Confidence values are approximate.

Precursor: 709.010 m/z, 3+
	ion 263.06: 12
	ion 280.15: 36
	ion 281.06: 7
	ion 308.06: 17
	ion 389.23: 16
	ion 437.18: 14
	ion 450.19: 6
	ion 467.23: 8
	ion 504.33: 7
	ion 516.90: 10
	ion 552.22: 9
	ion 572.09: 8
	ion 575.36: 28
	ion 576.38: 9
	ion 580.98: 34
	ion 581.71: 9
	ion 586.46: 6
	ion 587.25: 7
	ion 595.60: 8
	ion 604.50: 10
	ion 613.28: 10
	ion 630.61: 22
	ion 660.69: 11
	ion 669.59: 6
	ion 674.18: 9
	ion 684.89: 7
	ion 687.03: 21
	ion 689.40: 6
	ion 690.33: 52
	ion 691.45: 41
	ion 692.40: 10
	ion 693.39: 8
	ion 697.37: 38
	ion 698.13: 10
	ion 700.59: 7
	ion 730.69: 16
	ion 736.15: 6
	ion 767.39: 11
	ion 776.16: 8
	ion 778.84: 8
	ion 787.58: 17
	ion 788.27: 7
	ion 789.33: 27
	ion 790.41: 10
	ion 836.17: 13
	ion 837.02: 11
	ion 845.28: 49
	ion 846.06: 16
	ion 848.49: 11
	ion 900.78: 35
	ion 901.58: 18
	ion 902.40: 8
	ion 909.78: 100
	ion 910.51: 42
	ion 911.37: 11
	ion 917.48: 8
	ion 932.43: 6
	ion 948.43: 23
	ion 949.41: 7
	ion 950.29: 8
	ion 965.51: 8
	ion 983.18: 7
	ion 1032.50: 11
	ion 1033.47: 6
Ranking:
* C(+57.02)FEDNSLVKDQVDADGKGK 99%
Molecular formula: C88H141N25O34S
Calculated mass: 2123.9793 Da
Bonds covered: 15 of 18
Labelled peaks:
389.23  y4
504.33  y5
575.36  y6
690.33  y7
789.33  y8
917.48  y9
1032.50  y10
516.90  y10²⁺
580.98  y11²⁺
630.61  y12²⁺
687.03  y13²⁺
730.69  y14²⁺
787.58  y15²⁺
845.28  y16²⁺
909.78  y17²⁺
983.18  y18²⁺
308.06  b2
437.18  b3
552.22  b4
965.51  b8
450.19  y9-H2O²⁺
736.15  b6-NH3
280.15  a2
576.38  y6 iso1
790.41  y8 iso1
1033.47  y10 iso1

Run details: The digestion used trypsin. Instrument = Orbitrap Fusion; fragmentation = CID. Fragment masses are of low resolution, good to about 0.5 m/z.